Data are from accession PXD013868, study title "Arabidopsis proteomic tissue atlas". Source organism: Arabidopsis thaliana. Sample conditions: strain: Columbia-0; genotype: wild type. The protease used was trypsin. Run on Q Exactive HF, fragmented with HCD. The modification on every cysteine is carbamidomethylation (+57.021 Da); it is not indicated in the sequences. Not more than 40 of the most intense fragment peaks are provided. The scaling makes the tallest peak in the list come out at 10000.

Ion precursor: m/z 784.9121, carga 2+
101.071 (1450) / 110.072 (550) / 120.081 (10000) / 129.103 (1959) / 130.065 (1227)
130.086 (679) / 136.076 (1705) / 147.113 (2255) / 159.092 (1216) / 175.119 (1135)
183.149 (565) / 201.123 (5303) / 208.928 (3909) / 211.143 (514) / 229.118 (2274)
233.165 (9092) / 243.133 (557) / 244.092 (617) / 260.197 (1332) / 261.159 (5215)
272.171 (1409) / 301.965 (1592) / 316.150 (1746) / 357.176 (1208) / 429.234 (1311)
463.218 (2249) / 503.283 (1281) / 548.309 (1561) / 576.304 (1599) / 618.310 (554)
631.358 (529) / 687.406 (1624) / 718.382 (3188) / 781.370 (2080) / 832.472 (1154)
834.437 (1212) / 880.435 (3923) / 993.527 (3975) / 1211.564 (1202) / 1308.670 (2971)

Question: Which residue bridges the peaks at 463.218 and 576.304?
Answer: The two peaks differ by 113.086; this matches leucine or isoleucine (L/I), residue mass 113.084.

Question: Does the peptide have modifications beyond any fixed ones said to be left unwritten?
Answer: Nope.

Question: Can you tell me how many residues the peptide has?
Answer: A total of 13 residues.

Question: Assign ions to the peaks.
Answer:
y1 +K	147.11
y4 +IEN	503.28
y5 +D	618.31
y6 +Y	781.37
y7 +V	880.44
y8 +I	993.53
b2 +FL	261.16
b4 +SD	463.22
b5 +I	576.30
b11	1308.67
y1-H2O	129.10
y1-NH3	130.09
a2	233.17
a5	548.31
int LS	201.12
int DI	229.12
int IE	243.13
int EN	244.09
int LSD	316.15
int IEN	357.18
int LSDI	429.23
imm(F)	120.08
imm(Y)	136.08

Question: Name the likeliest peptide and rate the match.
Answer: FLSDIIVYDIENK (very high)

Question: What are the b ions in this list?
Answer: b2, b4, b5 and b11.

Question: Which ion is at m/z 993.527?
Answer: The m/z 993.527 peak is y8, meaning the last 8 residues (IVYDIENK), charge 1+.

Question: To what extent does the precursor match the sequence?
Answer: The computed m/z is 784.9140; the error is therefore -2.4 ppm.